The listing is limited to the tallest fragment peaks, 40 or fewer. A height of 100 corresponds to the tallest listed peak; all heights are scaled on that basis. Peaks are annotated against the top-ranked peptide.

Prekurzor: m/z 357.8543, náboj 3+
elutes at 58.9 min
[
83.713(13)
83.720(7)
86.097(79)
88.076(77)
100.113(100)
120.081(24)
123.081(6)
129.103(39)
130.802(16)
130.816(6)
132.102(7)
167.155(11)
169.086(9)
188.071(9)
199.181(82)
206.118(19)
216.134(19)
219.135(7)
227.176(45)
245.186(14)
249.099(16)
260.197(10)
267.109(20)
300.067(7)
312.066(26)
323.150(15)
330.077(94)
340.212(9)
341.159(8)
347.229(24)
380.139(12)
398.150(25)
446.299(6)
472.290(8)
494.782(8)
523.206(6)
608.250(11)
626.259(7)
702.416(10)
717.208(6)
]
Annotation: 132.102 [y1]; 260.197 [y2]; 347.229 [y3]; 446.299 [y4]; 267.109 [b2]; 398.150 [b3]; 626.259 [b5]; 249.099 [b2-H2O]; 380.139 [b3-H2O]; 608.250 [b5-H2O]; 86.097 [L/I immonium]
Assignment: EHMLDVSKL - 99%
Modified residues: none
Chemical formula: C46H78N12O15S
Theoretical neutral mass: 1070.5430 Da
Precursor error: -1.8 ppm
Share of listed intensity explained: 24%
Bond coverage: 6 of 8
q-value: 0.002
Protein's organism: Homo sapiens
Precursor neutral mass: 1070.541 Da
Residues the ladder does not order: E1-H2, L4-D5

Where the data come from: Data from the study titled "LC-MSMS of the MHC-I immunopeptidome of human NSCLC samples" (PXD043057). Sample organism: Homo sapiens. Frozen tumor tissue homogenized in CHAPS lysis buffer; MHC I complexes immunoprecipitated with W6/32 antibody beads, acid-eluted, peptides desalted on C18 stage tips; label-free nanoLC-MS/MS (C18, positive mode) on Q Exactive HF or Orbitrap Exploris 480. These are peptides measured without any protease digest.